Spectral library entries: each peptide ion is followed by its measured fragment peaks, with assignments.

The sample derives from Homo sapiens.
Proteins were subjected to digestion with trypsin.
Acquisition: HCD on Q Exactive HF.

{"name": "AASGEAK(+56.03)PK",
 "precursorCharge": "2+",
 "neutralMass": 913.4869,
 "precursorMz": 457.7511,
 "productMz": [70.066, 84.082, 102.056, 114.571, 115.087, 117.066, 129.103, 130.087, 131.082, 140.107, 143.082, 145.061, 147.113, 157.135, 159.077, 164.676, 175.120, 185.093, 187.073, 201.088, 202.156, 218.152, 226.157, 230.115, 241.157, 244.166, 256.094, 256.166, 269.126, 274.106, 275.138, 278.309, 286.152, 303.243, 305.685, 312.193, 312.231, 313.227, 327.132, 331.235, 345.141, 362.165, 367.202, 377.710, 385.210, 386.716, 391.710, 413.230, 427.228, 428.287, 440.291, 442.232, 448.750, 499.325, 501.265, 511.254, 529.263, 610.362, 628.369, 685.390, 685.511, 772.424, 782.412, 843.472],
 "h": [2.59, 23.09, 6.41, 3.09, 73.92, 5.53, 11.58, 3.86, 3.69, 100.00, 55.89, 13.03, 19.11, 6.62, 6.09, 2.72, 4.63, 5.23, 4.51, 2.51, 1.99, 2.98, 7.53, 4.76, 2.37, 44.17, 4.84, 8.98, 4.42, 6.15, 2.27, 2.19, 4.10, 3.63, 3.88, 32.16, 2.89, 4.43, 1.96, 47.65, 3.36, 3.39, 2.71, 10.33, 2.35, 3.78, 2.31, 7.99, 5.24, 17.38, 4.71, 3.33, 2.59, 27.96, 2.32, 5.35, 10.02, 3.40, 12.56, 28.85, 2.17, 50.98, 4.74, 4.60],
 "annotation": ["imm(P)", "imm(K-NH3)", "imm(E)", "", "a(2)", "int SG-CO", "y(1)-H2O", "y(1)-NH3", "int AS-CO", "", "b(2)", "int SG", "y(1)", "", "int AS", "", "", "", "int GE", "int EA", "", "", "y(2)-H2O", "b(3)", "", "y(2)", "int SGE-H2O", "int AK(+56.03)", "b(4)-H2O", "int SGE", "", "", "", "", "y(5)-H2O^2", "", "", "", "", "", "int ASGE", "", "int EAK(+56.03)-H2O", "y(7)-H2O^2", "int EAK(+56.03)", "y(7)^2", "", "y(8)-H2O^2", "", "y(3)", "", "int GEAK(+56.03)", "precursor-H2O^2", "y(4)", "", "", "", "y(5)-H2O", "y(5)", "y(6)", "", "y(7)", "", ""]}
Estimated confidence: high